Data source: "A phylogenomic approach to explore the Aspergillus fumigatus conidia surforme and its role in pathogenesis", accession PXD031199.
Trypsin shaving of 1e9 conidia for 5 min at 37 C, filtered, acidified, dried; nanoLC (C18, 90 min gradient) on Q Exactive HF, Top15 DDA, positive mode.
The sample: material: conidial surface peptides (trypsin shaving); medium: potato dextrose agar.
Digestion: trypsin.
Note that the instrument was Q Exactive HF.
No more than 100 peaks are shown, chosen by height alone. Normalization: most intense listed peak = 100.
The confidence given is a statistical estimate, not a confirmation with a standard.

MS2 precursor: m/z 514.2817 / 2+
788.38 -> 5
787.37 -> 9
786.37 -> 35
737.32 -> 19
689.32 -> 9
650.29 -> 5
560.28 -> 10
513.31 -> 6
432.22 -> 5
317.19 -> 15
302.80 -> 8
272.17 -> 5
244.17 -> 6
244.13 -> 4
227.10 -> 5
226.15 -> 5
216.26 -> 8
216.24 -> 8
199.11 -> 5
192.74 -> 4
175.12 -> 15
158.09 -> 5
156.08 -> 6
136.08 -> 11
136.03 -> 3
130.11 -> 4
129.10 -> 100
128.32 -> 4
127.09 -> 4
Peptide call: KLPEQDAAR
Confidence: 0.50
Also possible: KIPEQDAAR - 0.50
Mass alone cannot separate the I and L versions.
Interpreted peaks for the leading candidate: y1+ 175.12 | y3+ 317.19 | y4+ 432.22 | y5+ 560.28 | y6+ 689.32 | y7+ 786.37 | y1-NH3+ 158.09 | y7+ 13C 787.37